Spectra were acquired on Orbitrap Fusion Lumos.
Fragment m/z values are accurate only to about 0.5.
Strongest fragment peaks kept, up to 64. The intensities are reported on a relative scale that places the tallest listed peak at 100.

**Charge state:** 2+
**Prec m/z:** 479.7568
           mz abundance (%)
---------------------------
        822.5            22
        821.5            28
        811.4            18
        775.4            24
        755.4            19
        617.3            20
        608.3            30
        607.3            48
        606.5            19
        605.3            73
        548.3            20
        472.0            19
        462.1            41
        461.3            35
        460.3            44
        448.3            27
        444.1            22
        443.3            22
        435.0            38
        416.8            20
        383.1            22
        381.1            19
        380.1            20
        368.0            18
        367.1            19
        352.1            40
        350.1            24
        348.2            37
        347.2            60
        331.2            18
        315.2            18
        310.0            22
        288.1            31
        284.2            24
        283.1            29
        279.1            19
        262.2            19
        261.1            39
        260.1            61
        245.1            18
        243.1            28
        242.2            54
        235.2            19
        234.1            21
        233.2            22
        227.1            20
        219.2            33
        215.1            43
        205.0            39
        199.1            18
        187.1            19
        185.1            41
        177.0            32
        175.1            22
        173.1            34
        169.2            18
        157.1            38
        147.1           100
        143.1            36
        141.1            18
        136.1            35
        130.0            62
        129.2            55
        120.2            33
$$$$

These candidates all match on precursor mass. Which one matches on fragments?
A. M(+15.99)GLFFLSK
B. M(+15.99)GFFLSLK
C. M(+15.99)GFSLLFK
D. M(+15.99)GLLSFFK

Option B. b and y ions matched: 5 for A, 8 for B, 6 for C and 3 for D.

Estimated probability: 99%
Fragment annotation: 120.2 -> imm(F), 147.1 -> y1, 177.0 -> a2, 187.1 -> b2-H2O, 205.0 -> b2, 242.2 -> y2-H2O, 260.1 -> y2, 347.2 -> y3, 352.1 -> b3, 443.3 -> y4-NH3, 460.3 -> y4, 607.3 -> y5, 811.4 -> y7